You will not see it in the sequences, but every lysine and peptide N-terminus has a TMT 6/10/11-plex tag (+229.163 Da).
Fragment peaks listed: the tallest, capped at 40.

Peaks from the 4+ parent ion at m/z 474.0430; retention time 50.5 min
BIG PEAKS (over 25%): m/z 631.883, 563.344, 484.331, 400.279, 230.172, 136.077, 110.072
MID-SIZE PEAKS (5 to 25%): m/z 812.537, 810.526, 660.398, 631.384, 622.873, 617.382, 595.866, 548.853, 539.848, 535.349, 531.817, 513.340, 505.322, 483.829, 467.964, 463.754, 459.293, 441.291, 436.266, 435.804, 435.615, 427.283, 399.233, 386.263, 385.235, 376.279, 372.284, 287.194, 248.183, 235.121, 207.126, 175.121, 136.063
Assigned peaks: 376.28: y1; 513.34: y2; 435.80: y3²⁺; 484.33: y4²⁺; 548.85: y5²⁺; 617.38: y6²⁺; 287.19: b1; 400.28: b2; 563.34: b3; 660.40: b4; 399.23: b5²⁺; 463.75: b6²⁺; 539.85: y5-H2O²⁺; 372.28: a2; 535.35: a3; 207.13: int. PH-CO; 235.12: int. PH; 110.07: imm. H; 136.08: imm. Y; 230.17: whole tag
Possible identities:
  GIYPHEPKHK | 99%
Modifications: only the fixed ones | Calculated mass: 1892.1241 Da | Mass error: +9.9 ppm | Share of listed intensity explained: 67% | Bond coverage: 9 of 9 | Protein: Pescadillo homolog (PES1, O00541) | Protein positions: 42-51 | Organism: Homo sapiens | Residues whose order the peaks leave open: none

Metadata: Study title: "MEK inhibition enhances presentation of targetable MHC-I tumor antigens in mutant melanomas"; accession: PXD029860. Biological source: Homo sapiens. Experimental condition: strain: SK-MEL-28; material: melanoma cells. The protease here was trypsin. Fragment spectra were generated by HCD and measured on Orbitrap Exploris 480.